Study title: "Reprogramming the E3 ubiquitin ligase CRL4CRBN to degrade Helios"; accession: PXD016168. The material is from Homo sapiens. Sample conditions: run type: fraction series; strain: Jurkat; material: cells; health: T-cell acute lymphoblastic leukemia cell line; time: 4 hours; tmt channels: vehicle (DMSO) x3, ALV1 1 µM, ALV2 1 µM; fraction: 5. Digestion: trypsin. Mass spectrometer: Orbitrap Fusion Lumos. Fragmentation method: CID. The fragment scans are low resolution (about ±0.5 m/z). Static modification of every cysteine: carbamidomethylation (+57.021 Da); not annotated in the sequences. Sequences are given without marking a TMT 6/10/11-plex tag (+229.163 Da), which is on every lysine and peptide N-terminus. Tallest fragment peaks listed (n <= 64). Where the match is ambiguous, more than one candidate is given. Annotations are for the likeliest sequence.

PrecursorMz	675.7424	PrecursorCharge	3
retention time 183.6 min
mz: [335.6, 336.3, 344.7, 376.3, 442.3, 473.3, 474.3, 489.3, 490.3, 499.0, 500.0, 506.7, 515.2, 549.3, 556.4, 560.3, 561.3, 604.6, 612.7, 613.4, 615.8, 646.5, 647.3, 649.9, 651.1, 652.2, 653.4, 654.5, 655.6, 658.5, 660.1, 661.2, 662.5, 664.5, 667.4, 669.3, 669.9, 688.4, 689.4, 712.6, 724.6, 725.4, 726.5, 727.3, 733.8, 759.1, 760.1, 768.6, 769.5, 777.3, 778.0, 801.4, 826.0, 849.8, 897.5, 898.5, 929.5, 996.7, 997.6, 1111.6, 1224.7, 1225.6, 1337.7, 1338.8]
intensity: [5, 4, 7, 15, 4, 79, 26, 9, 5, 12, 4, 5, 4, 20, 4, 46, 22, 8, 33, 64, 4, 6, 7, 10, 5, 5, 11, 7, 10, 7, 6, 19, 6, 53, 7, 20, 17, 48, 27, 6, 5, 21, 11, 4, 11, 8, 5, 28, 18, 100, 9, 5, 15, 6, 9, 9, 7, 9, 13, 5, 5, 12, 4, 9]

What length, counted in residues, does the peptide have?
A total of 15 residues.

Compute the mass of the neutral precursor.
By the relation M = (m/z − 1.00728) × 3, M is 2024.205 Da.

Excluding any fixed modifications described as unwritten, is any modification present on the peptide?
No, there is none to report.

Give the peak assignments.
376.3 = y1 | 473.3 = y2 | 560.3 = y3 | 688.4 = y4 | 344.7 = y4++ | 801.4 = y5 | 515.2 = y7++ | 442.3 = b2 | 725.4 = b5 | 897.5 = b7 | 996.7 = b8 | 499.0 = b8++ | 1224.7 = b10 | 612.7 = b10++ | 1337.7 = b11 | 669.3 = b11++ | 733.8 = b12++ | 777.3 = b13++ | 826.0 = b14++ | 1111.6 = y8-NH3 | 1225.6 = y9-H2O | 474.3 = y2 isotope | 561.3 = y3 isotope | 689.4 = y4 isotope | 726.5 = b5 isotope

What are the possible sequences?
VLGILGDVNNIQSPK
Match probability: 0.99
Lower-ranked matches: nothing close

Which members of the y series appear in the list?
y1, y2, y3, y4, y5 and y7.

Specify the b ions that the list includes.
b2, b5, b7, b8, b10, b11, b12, b13 and b14.

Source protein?
Ral GTPase-activating protein subunit alpha-2 (RALGAPA2, Q2PPJ7), residues 935 to 949.